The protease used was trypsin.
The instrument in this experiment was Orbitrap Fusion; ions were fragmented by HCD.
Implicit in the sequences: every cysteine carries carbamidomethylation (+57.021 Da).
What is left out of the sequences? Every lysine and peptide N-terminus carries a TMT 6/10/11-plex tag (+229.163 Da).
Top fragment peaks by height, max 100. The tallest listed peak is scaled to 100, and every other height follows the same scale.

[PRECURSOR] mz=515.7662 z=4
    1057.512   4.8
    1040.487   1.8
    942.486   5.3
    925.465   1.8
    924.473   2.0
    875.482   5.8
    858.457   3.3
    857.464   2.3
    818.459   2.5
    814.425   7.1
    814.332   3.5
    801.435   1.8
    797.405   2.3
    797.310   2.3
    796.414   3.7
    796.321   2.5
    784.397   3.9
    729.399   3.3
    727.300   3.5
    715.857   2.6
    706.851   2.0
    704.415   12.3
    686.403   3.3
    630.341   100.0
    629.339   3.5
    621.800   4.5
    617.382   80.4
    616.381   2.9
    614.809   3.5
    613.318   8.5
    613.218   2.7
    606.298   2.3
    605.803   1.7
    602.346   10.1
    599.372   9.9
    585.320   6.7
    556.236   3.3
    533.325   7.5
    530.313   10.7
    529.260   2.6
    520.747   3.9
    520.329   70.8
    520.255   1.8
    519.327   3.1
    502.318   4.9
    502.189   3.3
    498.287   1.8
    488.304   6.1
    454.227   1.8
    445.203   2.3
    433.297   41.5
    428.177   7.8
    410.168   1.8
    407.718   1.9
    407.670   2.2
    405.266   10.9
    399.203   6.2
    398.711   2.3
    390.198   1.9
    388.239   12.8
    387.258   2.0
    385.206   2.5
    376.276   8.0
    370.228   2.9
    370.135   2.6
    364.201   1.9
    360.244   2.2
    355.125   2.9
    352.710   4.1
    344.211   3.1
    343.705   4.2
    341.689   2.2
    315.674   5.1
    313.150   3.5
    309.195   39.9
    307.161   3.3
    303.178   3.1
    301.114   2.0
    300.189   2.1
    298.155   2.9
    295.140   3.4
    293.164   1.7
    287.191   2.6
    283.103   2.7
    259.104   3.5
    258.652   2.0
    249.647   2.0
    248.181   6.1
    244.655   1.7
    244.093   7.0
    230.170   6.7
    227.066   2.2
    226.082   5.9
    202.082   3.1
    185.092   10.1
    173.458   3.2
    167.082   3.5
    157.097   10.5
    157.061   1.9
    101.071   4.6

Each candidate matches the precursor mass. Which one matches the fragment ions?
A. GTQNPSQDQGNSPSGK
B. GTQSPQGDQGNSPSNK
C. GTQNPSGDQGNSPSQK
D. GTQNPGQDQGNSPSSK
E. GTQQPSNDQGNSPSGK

Chosen: A (GTQNPSQDQGNSPSGK). For the b and y ions, the match counts are 16 for A, 4 for B, 6 for C, 5 for D and 13 for E.

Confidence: very high, 99%
Annotation:
101.071  Q immonium
157.097  internal-PS-CO
167.082  internal-PS-H2O
185.092  internal-PS
202.082  internal-NS
230.170  cleaved tag
244.093  internal-QD
259.104  internal-GNS
287.191  b1
295.140  internal-PSQ-H2O
300.189  y4-H2O^2+
301.114  internal-DQG
309.195  y4^2+
313.150  internal-PSQ
343.705  y5-H2O^2+
352.710  y5^2+
360.244  a2
370.228  b2-H2O
376.276  y1
388.239  b2
428.177  internal-PSQD
433.297  y2
488.304  a3
498.287  b3-H2O
502.318  y3-H2O
520.329  y3
556.236  internal-PSQDQ
599.372  y4-H2O
602.346  a4
613.318  b4-NH3
614.809  y10-H2O^2+
617.382  y4
630.341  b4
686.403  y5-H2O
704.415  y5
706.851  y12-H2O^2+
715.857  y12^2+
796.414  b6-H2O
797.405  b6-NH3
801.435  y6-NH3
814.425  b6
818.459  y6
857.464  y7-H2O
858.457  y7-NH3
875.482  y7
924.473  b7-H2O
925.465  b7-NH3
942.486  b7
1040.487  b8-NH3
1057.512  b8